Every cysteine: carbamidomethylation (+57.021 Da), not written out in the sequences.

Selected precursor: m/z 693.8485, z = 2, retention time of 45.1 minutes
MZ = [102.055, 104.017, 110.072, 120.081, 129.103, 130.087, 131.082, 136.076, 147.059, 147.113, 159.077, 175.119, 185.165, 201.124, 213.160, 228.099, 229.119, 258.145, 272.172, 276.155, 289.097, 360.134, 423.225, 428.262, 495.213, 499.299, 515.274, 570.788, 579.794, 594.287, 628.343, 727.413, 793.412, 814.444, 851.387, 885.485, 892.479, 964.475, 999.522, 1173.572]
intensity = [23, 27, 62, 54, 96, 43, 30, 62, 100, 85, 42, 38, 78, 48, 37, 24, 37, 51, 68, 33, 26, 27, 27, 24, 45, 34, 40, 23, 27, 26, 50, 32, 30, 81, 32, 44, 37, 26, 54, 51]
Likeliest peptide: VEEHVQELFEK
Conf.: confident
Modifications: none; Precursor mass error: -0.2 ppm; Share of listed intensity explained: 45%; From protein: L-type lectin-like domain-containing protein (Esi_0227_0052, D7FS50); Position in protein: 351-361; Precursor neutral mass: 1385.682 Da; Order not shown by the fragments: V1-E2, Q6-E7
Peak annotations: imm. E at 102.055 | imm. H at 110.072 | imm. F at 120.081 | y1-H2O+ at 129.103 | y1-NH3+ at 130.087 | y1+ at 147.113 | a2+ at 201.124 | b2+ at 229.119 | y2-H2O+ at 258.145 | y2+ at 276.155 | y3+ at 423.225 | y8++ at 515.274 | y9-H2O++ at 570.788 | y9++ at 579.794 | b5+ at 594.287 | y6+ at 793.412 | b7+ at 851.387 | y7+ at 892.479 | b8+ at 964.475

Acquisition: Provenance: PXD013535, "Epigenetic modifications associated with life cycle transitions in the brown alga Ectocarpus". In terms of species, the sample is from Ectocarpus siliculosus. Sample conditions: strain: Ec32; material: histones from isolated nuclei; extract: acid-extracted histones, SDS-PAGE gel band, protease digest. Protein cleavage by trypsin. Spectra from Q Exactive HF-X, fragmentation method HCD.